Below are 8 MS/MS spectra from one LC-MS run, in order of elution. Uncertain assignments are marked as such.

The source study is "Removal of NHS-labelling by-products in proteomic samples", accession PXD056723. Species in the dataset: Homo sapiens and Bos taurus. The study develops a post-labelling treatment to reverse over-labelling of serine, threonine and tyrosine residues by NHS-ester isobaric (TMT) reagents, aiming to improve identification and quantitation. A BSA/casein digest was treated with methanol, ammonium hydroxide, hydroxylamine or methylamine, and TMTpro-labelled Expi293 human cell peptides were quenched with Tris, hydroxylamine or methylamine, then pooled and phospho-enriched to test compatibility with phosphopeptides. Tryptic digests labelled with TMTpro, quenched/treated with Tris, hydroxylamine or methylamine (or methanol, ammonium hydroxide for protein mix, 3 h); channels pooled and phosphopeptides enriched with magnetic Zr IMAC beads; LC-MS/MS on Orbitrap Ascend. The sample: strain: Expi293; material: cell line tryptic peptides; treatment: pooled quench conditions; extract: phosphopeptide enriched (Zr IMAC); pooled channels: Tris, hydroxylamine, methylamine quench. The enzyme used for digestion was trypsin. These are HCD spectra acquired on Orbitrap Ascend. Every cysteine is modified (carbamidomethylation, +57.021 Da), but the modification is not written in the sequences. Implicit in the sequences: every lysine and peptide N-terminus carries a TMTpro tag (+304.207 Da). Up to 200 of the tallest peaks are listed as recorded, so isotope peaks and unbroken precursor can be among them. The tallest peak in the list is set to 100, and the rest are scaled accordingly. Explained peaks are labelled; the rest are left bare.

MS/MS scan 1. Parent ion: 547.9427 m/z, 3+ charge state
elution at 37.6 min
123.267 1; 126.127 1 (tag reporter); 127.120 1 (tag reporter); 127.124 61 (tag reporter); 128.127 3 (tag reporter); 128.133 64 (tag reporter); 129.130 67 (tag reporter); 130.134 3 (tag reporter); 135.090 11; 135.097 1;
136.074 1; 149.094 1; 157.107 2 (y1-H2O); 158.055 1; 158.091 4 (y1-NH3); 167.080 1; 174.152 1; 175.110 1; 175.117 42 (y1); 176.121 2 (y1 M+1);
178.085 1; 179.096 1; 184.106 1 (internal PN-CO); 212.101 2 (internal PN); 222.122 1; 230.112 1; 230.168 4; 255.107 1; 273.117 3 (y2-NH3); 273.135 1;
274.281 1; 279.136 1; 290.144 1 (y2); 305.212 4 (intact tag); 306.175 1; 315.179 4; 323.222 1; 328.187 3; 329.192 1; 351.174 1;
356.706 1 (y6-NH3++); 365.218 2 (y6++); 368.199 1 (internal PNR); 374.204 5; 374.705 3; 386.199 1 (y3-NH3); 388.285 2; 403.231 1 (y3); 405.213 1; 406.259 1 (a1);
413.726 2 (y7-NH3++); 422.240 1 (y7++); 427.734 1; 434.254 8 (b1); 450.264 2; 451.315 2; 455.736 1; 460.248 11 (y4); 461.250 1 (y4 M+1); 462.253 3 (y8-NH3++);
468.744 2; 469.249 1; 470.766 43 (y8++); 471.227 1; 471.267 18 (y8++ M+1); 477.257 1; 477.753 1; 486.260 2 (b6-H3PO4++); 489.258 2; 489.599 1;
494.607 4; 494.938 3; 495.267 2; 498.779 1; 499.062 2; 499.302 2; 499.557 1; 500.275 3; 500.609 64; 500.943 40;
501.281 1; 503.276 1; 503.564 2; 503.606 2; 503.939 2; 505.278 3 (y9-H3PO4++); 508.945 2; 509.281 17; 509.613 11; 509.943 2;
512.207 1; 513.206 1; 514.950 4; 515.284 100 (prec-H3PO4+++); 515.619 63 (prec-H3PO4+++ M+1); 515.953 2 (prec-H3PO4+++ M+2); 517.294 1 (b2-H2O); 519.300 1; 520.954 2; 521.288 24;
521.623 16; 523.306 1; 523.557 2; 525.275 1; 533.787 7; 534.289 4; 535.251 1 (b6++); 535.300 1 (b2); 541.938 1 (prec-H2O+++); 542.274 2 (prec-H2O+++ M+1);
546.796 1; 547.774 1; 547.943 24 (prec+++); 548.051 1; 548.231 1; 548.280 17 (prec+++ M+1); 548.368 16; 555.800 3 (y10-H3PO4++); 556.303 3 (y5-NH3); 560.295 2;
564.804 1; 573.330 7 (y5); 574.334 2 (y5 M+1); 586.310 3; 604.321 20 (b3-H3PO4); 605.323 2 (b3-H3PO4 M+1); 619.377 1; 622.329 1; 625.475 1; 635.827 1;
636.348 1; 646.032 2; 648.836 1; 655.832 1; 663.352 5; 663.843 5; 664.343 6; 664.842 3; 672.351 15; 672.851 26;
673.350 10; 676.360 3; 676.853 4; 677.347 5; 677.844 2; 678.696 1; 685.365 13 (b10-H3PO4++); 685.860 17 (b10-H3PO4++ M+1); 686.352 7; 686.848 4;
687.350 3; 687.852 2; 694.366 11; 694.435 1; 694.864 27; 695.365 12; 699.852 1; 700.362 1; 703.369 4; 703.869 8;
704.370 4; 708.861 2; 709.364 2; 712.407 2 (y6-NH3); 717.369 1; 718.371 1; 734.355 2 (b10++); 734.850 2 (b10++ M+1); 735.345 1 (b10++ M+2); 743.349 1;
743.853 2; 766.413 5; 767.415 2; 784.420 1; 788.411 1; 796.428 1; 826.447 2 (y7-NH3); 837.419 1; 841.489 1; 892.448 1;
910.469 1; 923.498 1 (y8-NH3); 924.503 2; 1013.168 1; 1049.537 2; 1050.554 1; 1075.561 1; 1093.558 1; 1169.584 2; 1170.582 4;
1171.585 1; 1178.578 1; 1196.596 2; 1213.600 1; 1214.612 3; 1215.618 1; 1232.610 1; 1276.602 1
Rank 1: ETS[Phospho]PNRIGLDR
Probability: 99%
Competing matches: -
Elemental formula: C59[13C]7H114N19[15N]2O25P
Theoretical neutral mass: 1640.8208 Da
Error: -8.8 ppm
Backbone bonds with an ion: 10 of 10

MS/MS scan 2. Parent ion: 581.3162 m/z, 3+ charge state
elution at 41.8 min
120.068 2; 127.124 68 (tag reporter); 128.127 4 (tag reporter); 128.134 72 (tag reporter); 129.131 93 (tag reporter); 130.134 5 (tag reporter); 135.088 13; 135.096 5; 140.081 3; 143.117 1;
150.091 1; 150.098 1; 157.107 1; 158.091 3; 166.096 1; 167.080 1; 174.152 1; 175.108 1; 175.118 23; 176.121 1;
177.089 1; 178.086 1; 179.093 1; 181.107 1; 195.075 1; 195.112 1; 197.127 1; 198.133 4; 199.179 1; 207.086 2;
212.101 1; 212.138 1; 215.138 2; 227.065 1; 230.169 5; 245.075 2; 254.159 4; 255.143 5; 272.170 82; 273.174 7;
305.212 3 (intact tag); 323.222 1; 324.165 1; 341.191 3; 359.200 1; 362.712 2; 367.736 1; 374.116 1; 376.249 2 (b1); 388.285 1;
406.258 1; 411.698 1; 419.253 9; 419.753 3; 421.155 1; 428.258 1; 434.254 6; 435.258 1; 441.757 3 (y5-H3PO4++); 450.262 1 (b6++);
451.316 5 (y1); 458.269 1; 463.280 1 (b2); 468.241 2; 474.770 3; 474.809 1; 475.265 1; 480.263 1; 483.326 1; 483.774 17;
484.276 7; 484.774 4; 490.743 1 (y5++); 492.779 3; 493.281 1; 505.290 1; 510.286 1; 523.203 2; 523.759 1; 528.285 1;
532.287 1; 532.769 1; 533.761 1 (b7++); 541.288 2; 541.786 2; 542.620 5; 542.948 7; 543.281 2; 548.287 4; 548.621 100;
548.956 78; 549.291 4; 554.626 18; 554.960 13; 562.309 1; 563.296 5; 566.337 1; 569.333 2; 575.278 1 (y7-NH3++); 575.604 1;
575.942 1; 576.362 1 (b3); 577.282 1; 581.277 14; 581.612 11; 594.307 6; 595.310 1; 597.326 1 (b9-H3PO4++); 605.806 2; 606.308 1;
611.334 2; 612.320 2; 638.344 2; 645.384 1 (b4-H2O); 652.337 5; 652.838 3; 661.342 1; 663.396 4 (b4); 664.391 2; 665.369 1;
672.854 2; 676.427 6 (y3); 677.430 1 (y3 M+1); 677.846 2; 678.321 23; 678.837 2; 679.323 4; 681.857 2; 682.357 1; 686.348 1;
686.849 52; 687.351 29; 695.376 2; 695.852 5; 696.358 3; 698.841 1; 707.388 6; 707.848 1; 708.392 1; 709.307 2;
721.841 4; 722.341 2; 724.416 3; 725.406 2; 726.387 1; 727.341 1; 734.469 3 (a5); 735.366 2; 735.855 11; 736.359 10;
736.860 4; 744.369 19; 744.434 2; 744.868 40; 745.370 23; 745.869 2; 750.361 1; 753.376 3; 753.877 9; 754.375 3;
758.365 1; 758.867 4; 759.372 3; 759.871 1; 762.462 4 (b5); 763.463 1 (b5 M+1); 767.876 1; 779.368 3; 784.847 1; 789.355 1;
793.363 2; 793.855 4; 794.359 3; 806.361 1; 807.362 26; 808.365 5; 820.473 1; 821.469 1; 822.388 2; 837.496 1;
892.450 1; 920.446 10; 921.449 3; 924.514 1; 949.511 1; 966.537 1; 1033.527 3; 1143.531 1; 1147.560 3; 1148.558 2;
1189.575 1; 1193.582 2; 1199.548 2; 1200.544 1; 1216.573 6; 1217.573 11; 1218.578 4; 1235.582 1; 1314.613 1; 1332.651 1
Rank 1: ASISVHS[Phospho]PQK
Probability: 90%
Competing matches: -
Elemental formula: C61[13C]14H127N16[15N]4O24P
Theoretical neutral mass: 1740.9421 Da
Error: -8.8 ppm
Backbone bonds with an ion: 8 of 9

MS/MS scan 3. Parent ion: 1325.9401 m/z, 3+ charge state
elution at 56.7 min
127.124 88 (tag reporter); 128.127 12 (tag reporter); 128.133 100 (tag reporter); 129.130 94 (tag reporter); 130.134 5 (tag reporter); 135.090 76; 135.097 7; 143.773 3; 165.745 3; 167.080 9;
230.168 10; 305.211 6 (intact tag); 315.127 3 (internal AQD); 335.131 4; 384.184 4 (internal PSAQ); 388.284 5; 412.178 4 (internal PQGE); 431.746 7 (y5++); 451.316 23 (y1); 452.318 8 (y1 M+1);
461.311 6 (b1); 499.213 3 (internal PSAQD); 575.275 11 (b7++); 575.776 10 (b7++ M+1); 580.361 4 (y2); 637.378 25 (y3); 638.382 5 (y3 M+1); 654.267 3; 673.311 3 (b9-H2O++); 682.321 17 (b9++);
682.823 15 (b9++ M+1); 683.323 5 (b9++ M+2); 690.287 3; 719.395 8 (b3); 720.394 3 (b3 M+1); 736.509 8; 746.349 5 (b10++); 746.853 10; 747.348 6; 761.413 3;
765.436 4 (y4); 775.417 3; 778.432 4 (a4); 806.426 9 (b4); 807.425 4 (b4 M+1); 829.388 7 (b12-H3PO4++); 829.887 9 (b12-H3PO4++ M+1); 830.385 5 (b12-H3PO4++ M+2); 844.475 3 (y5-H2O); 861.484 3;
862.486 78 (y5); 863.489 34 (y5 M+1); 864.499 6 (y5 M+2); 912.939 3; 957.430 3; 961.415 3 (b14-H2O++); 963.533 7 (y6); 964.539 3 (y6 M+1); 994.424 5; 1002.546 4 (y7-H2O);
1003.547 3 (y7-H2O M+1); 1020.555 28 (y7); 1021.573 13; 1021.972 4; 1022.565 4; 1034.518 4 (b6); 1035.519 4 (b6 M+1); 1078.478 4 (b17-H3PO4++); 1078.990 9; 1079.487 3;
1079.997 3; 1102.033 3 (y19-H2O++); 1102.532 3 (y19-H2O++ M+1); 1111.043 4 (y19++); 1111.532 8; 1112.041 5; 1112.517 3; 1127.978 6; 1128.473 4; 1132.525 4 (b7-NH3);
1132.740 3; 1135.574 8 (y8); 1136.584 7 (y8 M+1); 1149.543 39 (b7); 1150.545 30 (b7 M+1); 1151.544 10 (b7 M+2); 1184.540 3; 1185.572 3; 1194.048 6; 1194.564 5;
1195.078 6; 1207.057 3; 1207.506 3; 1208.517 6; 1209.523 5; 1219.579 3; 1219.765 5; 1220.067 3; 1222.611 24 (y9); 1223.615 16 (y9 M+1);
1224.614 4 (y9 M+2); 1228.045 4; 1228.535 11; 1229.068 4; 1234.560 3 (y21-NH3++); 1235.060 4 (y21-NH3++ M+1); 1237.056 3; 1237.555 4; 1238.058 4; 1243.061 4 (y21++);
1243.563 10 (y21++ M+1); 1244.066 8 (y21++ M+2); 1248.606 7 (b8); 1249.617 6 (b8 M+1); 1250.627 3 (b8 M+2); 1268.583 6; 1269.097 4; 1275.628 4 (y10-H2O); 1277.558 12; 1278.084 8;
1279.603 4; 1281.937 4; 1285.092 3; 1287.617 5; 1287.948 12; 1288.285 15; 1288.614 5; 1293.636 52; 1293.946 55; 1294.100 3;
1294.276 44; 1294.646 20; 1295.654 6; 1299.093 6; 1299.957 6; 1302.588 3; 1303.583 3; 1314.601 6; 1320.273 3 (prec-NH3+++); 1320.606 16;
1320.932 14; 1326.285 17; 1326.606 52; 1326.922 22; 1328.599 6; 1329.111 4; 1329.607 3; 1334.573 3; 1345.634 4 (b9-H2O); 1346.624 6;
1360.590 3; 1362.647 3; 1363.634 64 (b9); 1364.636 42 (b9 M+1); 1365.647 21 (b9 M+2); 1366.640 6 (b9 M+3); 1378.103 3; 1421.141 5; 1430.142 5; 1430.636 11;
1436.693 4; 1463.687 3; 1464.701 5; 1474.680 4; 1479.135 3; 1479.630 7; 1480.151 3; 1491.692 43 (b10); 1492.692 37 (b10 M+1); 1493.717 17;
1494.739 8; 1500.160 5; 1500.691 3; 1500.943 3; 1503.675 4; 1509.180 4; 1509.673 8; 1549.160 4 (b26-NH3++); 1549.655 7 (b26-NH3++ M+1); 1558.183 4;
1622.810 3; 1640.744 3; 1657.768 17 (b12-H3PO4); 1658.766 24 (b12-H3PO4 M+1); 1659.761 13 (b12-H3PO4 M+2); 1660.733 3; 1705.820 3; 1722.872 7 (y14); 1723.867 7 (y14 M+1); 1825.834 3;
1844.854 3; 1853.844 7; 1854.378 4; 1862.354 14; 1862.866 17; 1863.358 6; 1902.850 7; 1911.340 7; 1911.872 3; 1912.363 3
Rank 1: REESPMDVDQPS[Phospho]PSAQDTQSIASDGTPQGEK
Probability: 98%
Competing matches: -
Elemental formula: C148[13C]14H262N41[15N]4O66PS
Theoretical neutral mass: 3974.8338 Da
Error: -8.9 ppm
Backbone bonds with an ion: 19 of 30

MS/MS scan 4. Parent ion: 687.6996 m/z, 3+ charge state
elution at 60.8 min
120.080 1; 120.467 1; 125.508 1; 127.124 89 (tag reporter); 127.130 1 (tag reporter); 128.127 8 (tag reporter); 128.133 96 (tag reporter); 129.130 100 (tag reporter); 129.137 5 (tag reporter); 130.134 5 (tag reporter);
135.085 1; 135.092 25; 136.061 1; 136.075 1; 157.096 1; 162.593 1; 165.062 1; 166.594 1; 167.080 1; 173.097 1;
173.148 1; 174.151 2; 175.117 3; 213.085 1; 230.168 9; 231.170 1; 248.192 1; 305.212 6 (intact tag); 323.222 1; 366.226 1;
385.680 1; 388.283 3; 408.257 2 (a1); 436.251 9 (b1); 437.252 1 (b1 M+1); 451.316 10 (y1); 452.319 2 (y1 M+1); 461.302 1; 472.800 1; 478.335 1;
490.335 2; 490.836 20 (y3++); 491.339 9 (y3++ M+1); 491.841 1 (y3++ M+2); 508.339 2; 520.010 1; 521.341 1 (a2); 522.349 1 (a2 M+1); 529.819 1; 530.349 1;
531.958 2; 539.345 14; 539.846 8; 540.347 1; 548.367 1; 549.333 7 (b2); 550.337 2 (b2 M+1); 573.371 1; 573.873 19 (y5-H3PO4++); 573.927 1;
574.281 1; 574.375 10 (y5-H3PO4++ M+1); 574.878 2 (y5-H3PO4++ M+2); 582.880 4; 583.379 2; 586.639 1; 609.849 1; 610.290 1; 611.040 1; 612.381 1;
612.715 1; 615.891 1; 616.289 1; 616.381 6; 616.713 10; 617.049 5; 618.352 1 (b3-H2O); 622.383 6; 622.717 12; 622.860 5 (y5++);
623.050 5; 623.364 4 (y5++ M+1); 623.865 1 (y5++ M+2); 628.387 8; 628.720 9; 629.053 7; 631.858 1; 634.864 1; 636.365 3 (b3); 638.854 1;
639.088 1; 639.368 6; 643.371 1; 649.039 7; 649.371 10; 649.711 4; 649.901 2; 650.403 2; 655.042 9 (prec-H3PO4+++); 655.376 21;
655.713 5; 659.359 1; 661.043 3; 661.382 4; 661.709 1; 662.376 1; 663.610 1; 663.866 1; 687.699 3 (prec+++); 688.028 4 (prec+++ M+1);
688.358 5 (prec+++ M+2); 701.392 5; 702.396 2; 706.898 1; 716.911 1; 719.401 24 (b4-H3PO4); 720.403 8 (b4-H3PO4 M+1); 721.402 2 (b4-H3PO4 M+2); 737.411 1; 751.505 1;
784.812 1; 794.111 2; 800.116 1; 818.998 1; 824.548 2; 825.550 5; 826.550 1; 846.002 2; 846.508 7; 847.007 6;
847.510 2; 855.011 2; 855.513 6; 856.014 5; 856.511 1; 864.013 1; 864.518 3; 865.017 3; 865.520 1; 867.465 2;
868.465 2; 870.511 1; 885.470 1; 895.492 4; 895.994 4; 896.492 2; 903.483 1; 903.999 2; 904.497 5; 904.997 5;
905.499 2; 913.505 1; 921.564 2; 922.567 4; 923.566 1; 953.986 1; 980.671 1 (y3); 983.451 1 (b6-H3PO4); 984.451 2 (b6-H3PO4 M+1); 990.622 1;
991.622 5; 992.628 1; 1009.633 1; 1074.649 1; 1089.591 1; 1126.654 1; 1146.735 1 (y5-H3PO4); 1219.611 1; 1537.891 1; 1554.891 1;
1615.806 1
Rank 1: MIST[Phospho]PS[Phospho]PKK
Probability: 98%
Competing matches: -
Elemental formula: C67[13C]21H154N14[15N]6O28P2S
Theoretical neutral mass: 2060.0964 Da
Error: -9.4 ppm
Backbone bonds with an ion: 6 of 8

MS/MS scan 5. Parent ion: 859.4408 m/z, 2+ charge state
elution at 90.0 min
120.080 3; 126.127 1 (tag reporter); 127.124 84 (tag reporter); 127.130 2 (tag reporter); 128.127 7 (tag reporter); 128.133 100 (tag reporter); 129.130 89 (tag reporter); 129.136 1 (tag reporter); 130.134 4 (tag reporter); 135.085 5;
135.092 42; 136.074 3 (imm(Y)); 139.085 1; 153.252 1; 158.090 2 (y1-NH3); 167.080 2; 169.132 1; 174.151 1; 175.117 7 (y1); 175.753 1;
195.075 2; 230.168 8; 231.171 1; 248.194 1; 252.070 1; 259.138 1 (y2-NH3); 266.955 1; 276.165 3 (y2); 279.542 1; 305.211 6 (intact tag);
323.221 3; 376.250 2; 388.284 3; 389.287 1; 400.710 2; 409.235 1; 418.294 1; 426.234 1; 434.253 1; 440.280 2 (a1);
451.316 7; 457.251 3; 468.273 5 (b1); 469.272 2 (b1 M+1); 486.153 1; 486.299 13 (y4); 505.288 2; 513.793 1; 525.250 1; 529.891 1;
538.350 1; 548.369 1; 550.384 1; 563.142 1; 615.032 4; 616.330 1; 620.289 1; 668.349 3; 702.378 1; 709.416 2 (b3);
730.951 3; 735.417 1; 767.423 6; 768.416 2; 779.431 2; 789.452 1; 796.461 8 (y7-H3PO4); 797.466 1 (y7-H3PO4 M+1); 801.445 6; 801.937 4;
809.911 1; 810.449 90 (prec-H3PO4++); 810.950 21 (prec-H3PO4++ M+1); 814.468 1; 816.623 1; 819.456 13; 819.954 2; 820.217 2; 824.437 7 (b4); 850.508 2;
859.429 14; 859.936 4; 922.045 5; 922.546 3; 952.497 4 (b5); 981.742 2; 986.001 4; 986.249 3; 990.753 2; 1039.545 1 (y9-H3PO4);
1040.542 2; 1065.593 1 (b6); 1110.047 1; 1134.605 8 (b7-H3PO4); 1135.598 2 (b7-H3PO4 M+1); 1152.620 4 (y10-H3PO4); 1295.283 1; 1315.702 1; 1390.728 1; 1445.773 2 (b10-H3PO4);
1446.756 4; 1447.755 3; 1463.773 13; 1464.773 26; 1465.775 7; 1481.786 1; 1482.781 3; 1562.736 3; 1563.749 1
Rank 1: YLQDQLS[Phospho]PLTR
Probability: 99%
Competing matches: -
Elemental formula: C67[13C]7H122N17[15N]2O25P
Theoretical neutral mass: 1716.8772 Da
Error: -5.9 ppm
Backbone bonds with an ion: 8 of 10

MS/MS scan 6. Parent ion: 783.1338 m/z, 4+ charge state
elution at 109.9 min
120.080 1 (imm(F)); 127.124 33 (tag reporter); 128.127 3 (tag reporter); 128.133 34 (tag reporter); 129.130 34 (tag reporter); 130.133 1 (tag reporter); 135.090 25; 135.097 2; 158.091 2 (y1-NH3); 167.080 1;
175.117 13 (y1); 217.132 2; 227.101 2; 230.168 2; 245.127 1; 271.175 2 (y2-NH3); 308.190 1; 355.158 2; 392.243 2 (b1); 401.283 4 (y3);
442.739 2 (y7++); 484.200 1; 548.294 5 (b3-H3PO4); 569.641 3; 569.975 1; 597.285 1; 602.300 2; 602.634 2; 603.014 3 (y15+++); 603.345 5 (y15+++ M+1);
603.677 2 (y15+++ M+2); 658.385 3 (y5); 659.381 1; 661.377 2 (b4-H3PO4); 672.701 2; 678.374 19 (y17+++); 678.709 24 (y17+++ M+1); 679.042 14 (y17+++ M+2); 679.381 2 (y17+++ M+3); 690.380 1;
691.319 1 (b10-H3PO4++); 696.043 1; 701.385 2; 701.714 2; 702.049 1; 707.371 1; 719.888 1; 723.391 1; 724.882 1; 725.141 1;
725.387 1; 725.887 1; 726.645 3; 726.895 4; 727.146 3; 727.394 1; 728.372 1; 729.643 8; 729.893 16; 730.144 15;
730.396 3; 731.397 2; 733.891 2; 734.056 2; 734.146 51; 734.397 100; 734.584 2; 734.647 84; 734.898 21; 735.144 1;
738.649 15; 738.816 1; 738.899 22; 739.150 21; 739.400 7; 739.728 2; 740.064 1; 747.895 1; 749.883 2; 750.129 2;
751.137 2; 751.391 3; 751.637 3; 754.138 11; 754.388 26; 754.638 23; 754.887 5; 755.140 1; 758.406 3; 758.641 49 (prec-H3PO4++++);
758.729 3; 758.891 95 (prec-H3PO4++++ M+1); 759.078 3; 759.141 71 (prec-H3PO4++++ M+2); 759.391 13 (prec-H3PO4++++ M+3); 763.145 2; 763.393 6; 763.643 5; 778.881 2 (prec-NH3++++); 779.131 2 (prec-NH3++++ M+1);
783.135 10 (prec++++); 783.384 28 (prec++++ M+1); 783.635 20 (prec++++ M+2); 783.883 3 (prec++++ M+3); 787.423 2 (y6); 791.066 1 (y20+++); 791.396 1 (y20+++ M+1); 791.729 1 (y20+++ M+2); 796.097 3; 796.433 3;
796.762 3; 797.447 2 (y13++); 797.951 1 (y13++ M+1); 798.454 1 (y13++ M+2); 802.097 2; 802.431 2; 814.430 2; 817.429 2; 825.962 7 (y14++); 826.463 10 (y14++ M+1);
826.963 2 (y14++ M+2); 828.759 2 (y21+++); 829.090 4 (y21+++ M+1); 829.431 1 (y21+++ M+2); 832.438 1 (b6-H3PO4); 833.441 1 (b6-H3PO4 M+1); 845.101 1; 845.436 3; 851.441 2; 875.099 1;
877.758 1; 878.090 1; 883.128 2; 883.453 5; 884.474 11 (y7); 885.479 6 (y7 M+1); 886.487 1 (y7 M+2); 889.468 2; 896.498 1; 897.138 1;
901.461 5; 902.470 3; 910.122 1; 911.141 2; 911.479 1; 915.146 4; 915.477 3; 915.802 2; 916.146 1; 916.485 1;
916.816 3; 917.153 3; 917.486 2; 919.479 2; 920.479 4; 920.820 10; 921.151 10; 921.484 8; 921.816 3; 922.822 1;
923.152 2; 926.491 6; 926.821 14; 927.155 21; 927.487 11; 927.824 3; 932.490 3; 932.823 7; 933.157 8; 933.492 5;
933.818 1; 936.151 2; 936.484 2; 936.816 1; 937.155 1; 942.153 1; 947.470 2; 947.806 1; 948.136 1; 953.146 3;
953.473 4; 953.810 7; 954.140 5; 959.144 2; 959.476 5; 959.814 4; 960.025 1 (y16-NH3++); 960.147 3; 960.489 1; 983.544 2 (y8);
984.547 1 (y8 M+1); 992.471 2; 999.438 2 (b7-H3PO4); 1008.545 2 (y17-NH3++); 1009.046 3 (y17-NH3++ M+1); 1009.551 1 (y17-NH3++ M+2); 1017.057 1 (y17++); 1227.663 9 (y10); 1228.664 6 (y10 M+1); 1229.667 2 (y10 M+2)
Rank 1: SS[Phospho]SLGNS[Phospho]PERGPLRPFVPEQELLR
Probability: 60%
Competing matches: SSS[Phospho]LGNS[Phospho]PERGPLRPFVPEQELLR (confidence 40%)
Positional isomers that this scan does not fully resolve.

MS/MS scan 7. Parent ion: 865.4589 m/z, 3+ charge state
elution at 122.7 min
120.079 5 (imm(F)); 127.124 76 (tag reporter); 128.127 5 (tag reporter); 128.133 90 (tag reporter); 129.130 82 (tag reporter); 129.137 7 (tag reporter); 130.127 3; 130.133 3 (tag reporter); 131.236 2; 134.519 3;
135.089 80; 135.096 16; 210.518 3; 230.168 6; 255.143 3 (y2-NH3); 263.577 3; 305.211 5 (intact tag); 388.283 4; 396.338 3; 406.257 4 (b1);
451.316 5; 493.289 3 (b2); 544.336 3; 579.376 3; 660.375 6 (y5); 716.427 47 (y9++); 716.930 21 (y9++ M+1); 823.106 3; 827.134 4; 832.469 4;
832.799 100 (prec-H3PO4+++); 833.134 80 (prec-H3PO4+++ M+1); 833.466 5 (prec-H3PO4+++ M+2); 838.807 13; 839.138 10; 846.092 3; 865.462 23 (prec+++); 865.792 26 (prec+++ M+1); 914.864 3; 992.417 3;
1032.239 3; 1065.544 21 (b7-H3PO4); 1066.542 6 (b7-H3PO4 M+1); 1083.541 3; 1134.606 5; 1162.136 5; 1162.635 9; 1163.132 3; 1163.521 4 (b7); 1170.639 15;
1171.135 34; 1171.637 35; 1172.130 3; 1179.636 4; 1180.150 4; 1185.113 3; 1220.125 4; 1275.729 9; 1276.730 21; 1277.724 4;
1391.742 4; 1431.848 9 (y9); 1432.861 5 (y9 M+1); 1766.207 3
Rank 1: TSLS[Phospho]FQDPKLELQFPR
Probability: 85%
Competing matches: -
Elemental formula: C103[13C]14H187N24[15N]4O35P
Theoretical neutral mass: 2593.3802 Da
Error: -9.8 ppm
Backbone bonds with an ion: 4 of 15

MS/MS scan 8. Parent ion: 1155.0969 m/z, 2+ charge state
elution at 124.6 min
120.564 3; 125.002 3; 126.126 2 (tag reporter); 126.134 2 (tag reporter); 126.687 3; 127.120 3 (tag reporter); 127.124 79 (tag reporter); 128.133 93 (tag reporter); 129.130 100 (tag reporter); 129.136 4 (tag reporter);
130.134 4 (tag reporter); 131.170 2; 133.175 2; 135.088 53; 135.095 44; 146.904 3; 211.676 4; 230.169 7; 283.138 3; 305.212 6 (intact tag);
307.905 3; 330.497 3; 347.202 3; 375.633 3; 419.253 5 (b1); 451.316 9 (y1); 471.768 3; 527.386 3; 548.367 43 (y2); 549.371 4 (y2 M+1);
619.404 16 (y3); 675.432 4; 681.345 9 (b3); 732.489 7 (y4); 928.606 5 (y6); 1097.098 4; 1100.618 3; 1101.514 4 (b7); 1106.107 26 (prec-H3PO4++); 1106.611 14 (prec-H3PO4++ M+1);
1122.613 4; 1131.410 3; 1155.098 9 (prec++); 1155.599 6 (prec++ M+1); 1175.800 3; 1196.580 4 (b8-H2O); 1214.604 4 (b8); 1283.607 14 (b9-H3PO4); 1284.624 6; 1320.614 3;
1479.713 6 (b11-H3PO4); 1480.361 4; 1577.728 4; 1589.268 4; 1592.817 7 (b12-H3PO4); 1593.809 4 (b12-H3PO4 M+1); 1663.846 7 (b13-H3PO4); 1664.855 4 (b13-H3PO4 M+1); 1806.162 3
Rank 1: NFDFEGSLS[Phospho]PVIAPK
Probability: 98%
Competing matches: -
Elemental formula: C91[13C]14H164N19[15N]4O32P
Theoretical neutral mass: 2308.2001 Da
Error: -9.0 ppm
Backbone bonds with an ion: 9 of 14